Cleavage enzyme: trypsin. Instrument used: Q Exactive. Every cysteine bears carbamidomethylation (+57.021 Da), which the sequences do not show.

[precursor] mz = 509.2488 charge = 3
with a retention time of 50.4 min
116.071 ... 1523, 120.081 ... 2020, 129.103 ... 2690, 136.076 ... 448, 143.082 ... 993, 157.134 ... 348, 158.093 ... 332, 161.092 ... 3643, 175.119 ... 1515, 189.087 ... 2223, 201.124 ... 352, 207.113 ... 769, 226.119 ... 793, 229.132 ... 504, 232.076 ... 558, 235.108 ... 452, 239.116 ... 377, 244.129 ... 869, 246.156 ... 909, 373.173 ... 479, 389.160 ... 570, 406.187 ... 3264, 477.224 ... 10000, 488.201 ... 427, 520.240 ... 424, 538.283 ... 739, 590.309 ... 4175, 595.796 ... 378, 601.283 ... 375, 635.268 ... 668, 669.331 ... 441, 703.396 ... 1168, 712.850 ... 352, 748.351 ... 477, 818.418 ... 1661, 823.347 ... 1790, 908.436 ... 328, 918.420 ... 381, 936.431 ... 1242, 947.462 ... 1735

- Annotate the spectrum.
  - y1, 175.12
- y2, 246.16
- y3, 406.19
- y4, 477.22
- y4++, 239.12
- y5, 590.31
- y6, 703.40
- y7, 818.42
- y8, 947.46
- y9++, 538.28
- y10++, 595.80
- y11++, 669.33
- y12++, 712.85
- b2, 189.09
- b7, 823.35
- b8, 936.43
- y1-NH3, 158.09
- y2-NH3, 229.13
- y3-NH3, 389.16
- b8-H2O, 918.42
- a2, 161.09
- a8, 908.44
- internal SF-CO, 207.11
- internal AC, 232.08
- internal SF, 235.11
- internal DK, 244.13
- internal DKE, 373.17
- internal DKED, 488.20
- internal FDKE, 520.24
- imm. F, 120.08

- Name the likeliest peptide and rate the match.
  TSFDKEDLLACAR
Probability correct: 0.99

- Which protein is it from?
  3-hydroxyacyl-[acyl-carrier-protein] dehydratase FabA (Pden_1649, A1B2K2), residues 6 to 18.

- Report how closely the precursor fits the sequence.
  m/z calculated: 509.2487. Resulting error: +0.2 ppm.

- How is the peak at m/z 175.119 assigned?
  Ion y1 is the peak at m/z 175.119: the last residue (R), charge 1+.

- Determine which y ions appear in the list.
  y1, y2, y3, y4, y5, y6, y7, y8, y9, y10, y11 and y12.